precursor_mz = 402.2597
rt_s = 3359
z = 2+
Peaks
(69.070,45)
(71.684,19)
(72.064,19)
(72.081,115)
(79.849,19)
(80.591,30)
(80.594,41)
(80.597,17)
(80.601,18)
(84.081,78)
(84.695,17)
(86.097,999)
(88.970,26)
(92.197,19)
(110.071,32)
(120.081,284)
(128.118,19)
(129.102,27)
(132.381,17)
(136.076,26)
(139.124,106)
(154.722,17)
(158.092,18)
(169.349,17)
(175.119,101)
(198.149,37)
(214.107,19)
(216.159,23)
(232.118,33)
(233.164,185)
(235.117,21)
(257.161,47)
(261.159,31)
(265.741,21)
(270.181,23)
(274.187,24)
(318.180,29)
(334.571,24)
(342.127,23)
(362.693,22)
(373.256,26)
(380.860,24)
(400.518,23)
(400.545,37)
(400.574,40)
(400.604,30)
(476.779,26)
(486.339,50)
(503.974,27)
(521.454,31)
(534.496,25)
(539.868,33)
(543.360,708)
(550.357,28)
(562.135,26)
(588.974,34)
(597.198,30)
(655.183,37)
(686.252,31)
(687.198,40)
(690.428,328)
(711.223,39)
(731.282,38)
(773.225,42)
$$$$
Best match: IFGLVVR
Match confidence: 98%
Elemental formula: C39H66N10O8 | Monoisotopic mass: 802.5065 Da | Error: -2.1 ppm | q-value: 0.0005 | Observed mass: 802.505 Da | Order not shown by the fragments: none
Identified fragments: {"imm(V)": 72.08, "imm(L/I)": 86.10, "imm(F)": 120.08, "y1-17": 158.09, "y1": 175.12, "a2": 233.16, "y2-17": 257.16, "b2": 261.16, "int GLV": 270.18, "y2": 274.19, "b3": 318.18, "y3": 373.26, "y4": 486.34, "y5": 543.36, "y6": 690.43}

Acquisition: This sample is of Schistosoma mansoni origin. Experimental condition: material: esophageal fragment of adult worm; time: adult, 45 days after mouse infection. Cleaved with trypsin. Recorded on Q Exactive HF.